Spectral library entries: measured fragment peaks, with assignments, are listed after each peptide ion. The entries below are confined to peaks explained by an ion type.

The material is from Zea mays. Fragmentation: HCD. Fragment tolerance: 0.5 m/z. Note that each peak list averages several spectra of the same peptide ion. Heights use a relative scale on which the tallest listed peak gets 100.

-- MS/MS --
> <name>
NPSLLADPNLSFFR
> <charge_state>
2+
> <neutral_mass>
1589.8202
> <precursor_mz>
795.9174
m/z  I (%)  Annotation
880.57  100  y7
881.54  28  y7 iso1
1066.62  21  y9
1179.74  20  y10
281.18  19  b3-18
212.18  16  b2
995.59  12  y8
1292.78  8  y11
394.26  8  b4-18
195.11  8  b2-17
1067.65  8  y9 iso1
1180.71  6  y10 iso1
299.18  5  b3
1379.83  5  y12
175.13  5  y1
508.43  4  b5-17
412.25  4  b4
1293.89  4  y11 iso1
922.69  4  b9
863.55  4  y7-17
556.37  4  y4
996.63  4  y8 iso1
184.13  3  a2
525.36  3  b5
862.62  2  y7-18
1380.77  2  y12 iso1
469.42  2  y3
413.28  2  b4 iso1
669.49  2  y5
783.54  1  y6
Probability correct: 0.99